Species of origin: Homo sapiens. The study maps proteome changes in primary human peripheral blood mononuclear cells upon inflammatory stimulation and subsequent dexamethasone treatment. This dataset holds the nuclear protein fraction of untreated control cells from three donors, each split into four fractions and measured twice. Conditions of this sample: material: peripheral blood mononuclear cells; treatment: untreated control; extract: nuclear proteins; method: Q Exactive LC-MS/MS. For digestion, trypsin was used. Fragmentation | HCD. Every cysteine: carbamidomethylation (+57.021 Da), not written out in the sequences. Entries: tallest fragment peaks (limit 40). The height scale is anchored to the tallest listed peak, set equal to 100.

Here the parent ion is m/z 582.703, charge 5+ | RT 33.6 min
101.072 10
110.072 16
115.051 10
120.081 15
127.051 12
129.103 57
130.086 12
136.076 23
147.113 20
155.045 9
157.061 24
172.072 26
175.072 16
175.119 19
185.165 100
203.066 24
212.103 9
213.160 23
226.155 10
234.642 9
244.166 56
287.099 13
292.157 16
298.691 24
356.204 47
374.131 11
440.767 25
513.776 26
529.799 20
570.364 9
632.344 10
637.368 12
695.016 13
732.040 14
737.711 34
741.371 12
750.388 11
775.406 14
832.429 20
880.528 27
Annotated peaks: y1 +K at 147.113 | y4 2+ +RHR at 298.691 | y5 2+ +D at 356.204 | y8 2+ +SID at 513.776 | y15 3+ at 632.344 | y18 3+ +NSD at 737.711 | y19 3+ +I at 775.406 | y21 3+ +GN at 832.429 | b2 +LV at 213.160 | y1-H2O at 129.103 | y1-NH3 at 130.086 | a2 at 185.165 | internal-GN at 172.072 | internal-SD-CO at 175.072 | internal-SD at 203.066 | internal-DGN at 287.099 | internal-SDGN at 374.131 | Imm-Q at 101.072 | Imm-H at 110.072
Shortlist:
- LVSDGNINSDRIQEKVDSIDDRHRK (very likely, 90%)
PTMs: none | Molecular formula: C119H201N41O44 | Monoisotopic mass: 2908.4751 Da | From protein: Spectrin beta chain, non-erythrocytic 1 (SPTBN1, Q01082) | Species: Homo sapiens | Neutral mass: 2908.479 Da